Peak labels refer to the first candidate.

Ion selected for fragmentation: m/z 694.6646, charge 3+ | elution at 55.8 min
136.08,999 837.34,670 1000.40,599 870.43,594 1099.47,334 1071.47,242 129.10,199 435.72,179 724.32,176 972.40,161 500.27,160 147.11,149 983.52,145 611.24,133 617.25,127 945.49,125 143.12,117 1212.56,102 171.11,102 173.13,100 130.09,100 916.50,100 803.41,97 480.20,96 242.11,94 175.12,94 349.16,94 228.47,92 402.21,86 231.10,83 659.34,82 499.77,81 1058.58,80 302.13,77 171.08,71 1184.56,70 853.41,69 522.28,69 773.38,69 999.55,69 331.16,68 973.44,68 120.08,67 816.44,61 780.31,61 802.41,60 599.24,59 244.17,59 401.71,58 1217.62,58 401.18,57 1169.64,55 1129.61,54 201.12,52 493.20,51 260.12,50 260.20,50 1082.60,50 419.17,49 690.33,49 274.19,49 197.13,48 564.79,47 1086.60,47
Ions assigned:
| m/z | ion |
|---|---|
| 129.10 | y1-18 |
| 130.09 | y1-17 |
| 136.08 | imm Y |
| 147.11 | y1 |
| 260.20 | y2 |
| 349.16 | int PNH |
| 401.18 | b3 |
| 419.17 | b7^2 |
| 435.72 | y7^2 |
| 480.20 | int PNHM |
| 522.28 | y4 |
| 599.24 | b5-18 |
| 611.24 | int PNHMM |
| 617.25 | b5 |
| 659.34 | y5 |
| 724.32 | int PNHMML |
| 773.38 | y6 |
| 780.31 | b6 |
| 837.34 | b7 |
| 853.41 | y7-17 |
| 870.43 | y7 |
| 983.52 | y8 |
| 1000.40 | b8 |
| 1071.47 | a9 |
| 1082.60 | y9 |
| 1099.47 | b9 |
| 1184.56 | a10 |
| 1212.56 | b10 |
Suggested sequence: REDESYGYVLPNHMMLK
Estimated probability: 99%
Matched intensity: 67%; Cleavages seen: 12 of 16; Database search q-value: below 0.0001; Residues the ladder does not order: R1-D3, E4-S5

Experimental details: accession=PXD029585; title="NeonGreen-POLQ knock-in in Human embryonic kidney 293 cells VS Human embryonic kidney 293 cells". Material from Homo sapiens was analysed. The sample: strain: HEK-293T; material: nuclear extract; extract: mNeonGreen-Trap immunoprecipitation. Proteolytic enzyme: trypsin. Setup: Orbitrap Exploris 480, HCD.